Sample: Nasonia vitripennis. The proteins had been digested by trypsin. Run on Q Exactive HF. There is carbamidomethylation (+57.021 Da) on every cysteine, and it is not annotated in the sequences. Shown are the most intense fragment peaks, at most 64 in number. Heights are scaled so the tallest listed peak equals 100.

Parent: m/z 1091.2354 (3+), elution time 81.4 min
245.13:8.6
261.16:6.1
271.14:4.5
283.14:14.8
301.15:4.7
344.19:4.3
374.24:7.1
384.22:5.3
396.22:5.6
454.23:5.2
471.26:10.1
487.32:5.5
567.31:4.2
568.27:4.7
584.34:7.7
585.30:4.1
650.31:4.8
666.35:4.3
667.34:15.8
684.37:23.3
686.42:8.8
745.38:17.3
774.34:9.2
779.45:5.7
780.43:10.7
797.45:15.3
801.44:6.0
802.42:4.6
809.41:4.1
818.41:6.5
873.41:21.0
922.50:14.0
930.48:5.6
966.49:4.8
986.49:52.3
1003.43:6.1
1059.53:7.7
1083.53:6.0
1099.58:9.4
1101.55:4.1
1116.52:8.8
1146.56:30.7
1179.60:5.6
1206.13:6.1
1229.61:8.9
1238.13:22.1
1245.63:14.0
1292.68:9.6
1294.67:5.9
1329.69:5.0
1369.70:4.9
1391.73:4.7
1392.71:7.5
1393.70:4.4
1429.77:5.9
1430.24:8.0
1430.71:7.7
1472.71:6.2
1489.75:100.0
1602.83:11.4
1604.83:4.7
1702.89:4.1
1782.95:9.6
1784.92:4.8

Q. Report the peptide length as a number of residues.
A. Its length is 30 residues.

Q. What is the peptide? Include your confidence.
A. NVSLGNVIPASM(ox)KQDVIPFVSEEDQALLNK (very high)

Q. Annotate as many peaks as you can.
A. 261.16 = y2 | 374.24 = y3 | 487.32 = y4 | 686.42 = y6 | 801.44 = y7 | 930.48 = y8 | 1059.53 = y9 | 1146.56 = y10 | 1245.63 = y11 | 1392.71 = y12 | 1489.75 = y13 | 745.38 = y13²⁺ | 1602.83 = y14 | 1238.13 = y22²⁺ | 1294.67 = y23²⁺ | 301.15 = b3 | 471.26 = b5 | 585.30 = b6 | 684.37 = b7 | 797.45 = b8 | 1782.95 = b17 | 1101.55 = y19-H2O²⁺ | 1206.13 = y22-CH4SO²⁺ | 1229.61 = y22-NH3²⁺ | 283.14 = b3-H2O | 396.22 = b4-H2O | 454.23 = b5-NH3 | 568.27 = b6-NH3 | 666.35 = b7-H2O | 667.34 = b7-NH3 | 780.43 = b8-NH3 | 245.13 = PF internal | 271.14 = GNV internal | 344.19 = PFV internal | 384.22 = LGNV internal

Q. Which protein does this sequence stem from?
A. Dipeptidyl peptidase 3 (100117644, A0A7M7H393), residues 459 to 488.

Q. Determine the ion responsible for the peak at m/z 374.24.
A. The identity of the m/z 374.24 peak is y3: the last 3 residues (LNK), charge 1+.

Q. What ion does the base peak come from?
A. The peak at m/z 1489.75 is assigned to y13, which represents the last 13 residues (PFVSEEDQALLNK), charge 1+.

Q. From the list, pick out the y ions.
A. y2, y3, y4, y6, y7, y8, y9, y10, y11, y12, y13, y14, y22 and y23.